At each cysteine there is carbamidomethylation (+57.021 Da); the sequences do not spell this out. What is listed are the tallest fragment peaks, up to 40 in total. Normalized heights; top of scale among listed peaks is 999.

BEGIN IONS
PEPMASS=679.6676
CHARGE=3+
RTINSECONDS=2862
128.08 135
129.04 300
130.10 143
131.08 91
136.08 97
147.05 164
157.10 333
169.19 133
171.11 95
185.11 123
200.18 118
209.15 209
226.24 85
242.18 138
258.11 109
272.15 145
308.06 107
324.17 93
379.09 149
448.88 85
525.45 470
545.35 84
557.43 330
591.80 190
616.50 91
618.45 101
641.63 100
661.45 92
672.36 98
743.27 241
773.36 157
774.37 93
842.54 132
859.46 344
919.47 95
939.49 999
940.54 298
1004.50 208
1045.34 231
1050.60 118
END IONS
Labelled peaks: 157.10 is a2 or y1-H2O, 185.11 is b2, 209.15 is y3(2+), 591.80 is y10(2+), 618.45 is y17(3+), 641.63 is y11(2+), 661.45 is y5, 859.46 is y7, 1045.34 is y9
Match: ALQDAGVTVHADPTEDELR 0.90
Elemental formula: C85H137N25O33 | Error: -0.0 ppm | Intensity explained: 24% | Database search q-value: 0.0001 | Protein match: Gamma-glutamyl phosphate reductase (proA, A0R115) | Residues: 298-316

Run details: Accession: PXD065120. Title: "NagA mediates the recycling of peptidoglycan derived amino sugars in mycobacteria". The specimen is from Mycolicibacterium smegmatis. Sample conditions: material: whole cells; medium: Middlebrook 7H9; time: mid-exponential phase (OD600 0.8); genotype: wild type. Proteins were subjected to digestion with trypsin. Instrument: Orbitrap Fusion. Low-resolution MS/MS; allow 0.5 m/z on fragment masses.